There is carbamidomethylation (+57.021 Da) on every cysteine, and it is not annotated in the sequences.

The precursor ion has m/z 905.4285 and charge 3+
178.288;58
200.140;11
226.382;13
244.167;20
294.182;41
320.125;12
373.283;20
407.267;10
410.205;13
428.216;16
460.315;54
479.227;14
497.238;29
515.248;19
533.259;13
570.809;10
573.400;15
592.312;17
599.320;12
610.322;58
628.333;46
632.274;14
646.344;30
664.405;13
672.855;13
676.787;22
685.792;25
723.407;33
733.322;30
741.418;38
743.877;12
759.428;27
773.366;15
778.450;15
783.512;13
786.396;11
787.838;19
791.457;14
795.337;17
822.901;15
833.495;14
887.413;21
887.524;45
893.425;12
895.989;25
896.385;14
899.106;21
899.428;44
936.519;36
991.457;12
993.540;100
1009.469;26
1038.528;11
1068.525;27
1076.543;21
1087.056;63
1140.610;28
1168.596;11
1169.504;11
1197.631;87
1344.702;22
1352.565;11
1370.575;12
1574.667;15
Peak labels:
294.182 → y2
407.267 → y3
664.405 → y6
778.450 → y7
936.519 → y9
993.540 → y10
1140.610 → y11
570.809 → y11^2+
1197.631 → y12
599.320 → y12^2+
1344.702 → y13
672.855 → y13^2+
632.274 → b6
795.337 → b7
896.385 → b8
1009.469 → b9
1169.504 → b10
1370.575 → b12
1574.667 → b14
991.457 → b9-H2O
1352.565 → b12-H2O
200.140 → a2
899.428 → parent-H2O^3+
First choice: QVSGMEYTLCNSFGFGGTNGSLIFK (very strong, 99%)
Mods: only the fixed ones
Formula: C120H180N30O38S2
Calculated monoisotopic mass: 2713.2516 Da
Matched intensity: 37%

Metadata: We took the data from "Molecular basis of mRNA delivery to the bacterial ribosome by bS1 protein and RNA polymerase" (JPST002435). This one is from Escherichia coli. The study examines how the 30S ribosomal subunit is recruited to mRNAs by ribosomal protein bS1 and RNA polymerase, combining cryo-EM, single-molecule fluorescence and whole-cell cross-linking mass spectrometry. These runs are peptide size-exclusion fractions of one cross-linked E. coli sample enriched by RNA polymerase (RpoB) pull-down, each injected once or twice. Experimental condition: fraction: peptide SEC fraction 8. Protease used: trypsin. The measurements used Orbitrap Fusion Lumos as the mass spectrometer and HCD for fragmentation.